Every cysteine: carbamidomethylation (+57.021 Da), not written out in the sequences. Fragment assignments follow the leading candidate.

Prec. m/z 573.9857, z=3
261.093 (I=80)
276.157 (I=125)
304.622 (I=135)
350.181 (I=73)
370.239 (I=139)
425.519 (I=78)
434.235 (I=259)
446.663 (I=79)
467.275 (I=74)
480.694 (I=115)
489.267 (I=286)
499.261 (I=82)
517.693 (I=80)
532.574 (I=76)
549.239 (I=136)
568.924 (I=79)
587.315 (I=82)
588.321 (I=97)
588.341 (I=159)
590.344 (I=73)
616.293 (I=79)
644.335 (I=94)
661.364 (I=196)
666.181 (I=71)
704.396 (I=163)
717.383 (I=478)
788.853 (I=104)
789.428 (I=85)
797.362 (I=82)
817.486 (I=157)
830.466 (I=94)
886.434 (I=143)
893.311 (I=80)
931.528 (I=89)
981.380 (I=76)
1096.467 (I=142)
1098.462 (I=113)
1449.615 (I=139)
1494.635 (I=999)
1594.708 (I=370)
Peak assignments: 434.235 y4, 587.315 b10++, 644.335 y6-NH3, 661.364 y6, 704.396 b6, 789.428 y7, 817.486 b7, 886.434 y8-NH3, 931.528 b8
Interpretation: VKVYDVLNQNLSATR, high
Formula: C75H126N22O24; Calculated monoisotopic mass: 1718.9315 Da; Precursor mass error: +2.2 ppm; Matched intensity: 21%; Backbone bonds with an ion: 6 of 14; Residues whose order the peaks leave open: V1-V6, S12-R15

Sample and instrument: The sample was obtained from Flavobacterium johnsoniae. Recorded for this sample: medium: CYE medium. The protease used was trypsin. Note that the instrument was timsTOF Pro.